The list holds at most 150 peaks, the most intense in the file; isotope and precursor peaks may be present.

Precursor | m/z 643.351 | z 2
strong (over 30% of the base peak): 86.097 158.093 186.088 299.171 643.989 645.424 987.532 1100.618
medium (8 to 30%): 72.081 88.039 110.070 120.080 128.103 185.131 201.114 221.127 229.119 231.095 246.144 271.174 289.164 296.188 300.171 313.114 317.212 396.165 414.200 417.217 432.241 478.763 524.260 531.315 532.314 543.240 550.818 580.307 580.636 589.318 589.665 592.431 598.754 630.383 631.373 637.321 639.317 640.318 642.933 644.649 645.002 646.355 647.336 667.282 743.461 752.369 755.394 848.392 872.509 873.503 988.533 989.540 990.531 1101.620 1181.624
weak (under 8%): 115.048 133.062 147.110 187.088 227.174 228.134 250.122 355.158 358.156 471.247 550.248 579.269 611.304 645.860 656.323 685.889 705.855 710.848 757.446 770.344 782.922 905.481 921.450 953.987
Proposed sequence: NALDEIVVDGIK
Confidence: 99%
Theoretical neutral mass: 1284.6925 Da | Share of listed intensity explained: 51% | Bond coverage: 9 of 11 | Protein match: Biotin carboxylase (accC, Q88QD6) | Location: 407-418 | Taxon: Pseudomonas putida
Peak assignments: immonium V 72.081, immonium L/I 86.097, immonium D 88.039, y1 147.110, a2 158.093, b2 186.088, int(LD) 229.119, a3 271.174, b3 299.171, b3 M+1 300.171, y3 317.212, b4 414.200, y4 432.241, int(LDEI) 471.247, y5 531.315, y5 M+1 532.314, b5 543.240, y10^2+ 550.818, y6 630.383, b6 656.323, y7 743.461, b7 755.394, y8 872.509, y9 987.532, y9 M+1 988.533, y9 M+2 989.540, y10 1100.618, y10 M+1 1101.620

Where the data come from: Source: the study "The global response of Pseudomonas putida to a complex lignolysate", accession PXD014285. Material from Pseudomonas putida KT2440 was analysed. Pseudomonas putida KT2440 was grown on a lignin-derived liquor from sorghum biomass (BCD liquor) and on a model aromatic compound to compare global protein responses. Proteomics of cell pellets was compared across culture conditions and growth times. Sample details: strain: KT2440; material: cell pellet; time: 10 hours. Digest: trypsin. Source instrument: 6550 iFunnel Q-TOF LC/MS.